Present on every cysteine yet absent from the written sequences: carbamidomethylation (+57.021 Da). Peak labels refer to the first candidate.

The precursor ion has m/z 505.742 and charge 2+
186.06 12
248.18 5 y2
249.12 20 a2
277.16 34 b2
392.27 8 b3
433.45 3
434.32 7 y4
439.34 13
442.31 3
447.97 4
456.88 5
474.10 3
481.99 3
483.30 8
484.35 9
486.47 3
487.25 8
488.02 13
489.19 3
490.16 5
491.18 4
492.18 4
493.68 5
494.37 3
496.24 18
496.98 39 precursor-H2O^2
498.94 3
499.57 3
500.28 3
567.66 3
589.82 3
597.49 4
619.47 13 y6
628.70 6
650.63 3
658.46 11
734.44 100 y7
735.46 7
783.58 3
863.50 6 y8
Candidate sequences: {"FEDGQSVTK": "99%"}
Matched intensity: 56%
Protein: Aconitate hydratase (acnA, Q1MAL8)
Location: 54-62
Observed mass: 1009.469 Da
Residues whose order the peaks leave open: G4-Q5, S6-V7, T8-K9

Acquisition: Source species: Rhizobium johnstonii 3841. Recorded for this sample: strain: 3841; material: bacterial cells (nodule bacteroids mixed with free-living cells); mix: unlabelled pea nodule bacteroids vs 15N-labelled free-living cells (AMS with succinate). For digestion, trypsin was used. Peptides were fragmented with CID and the spectra were recorded on LTQ Orbitrap. Fragments were measured at unit resolution, so match them within 0.5 m/z.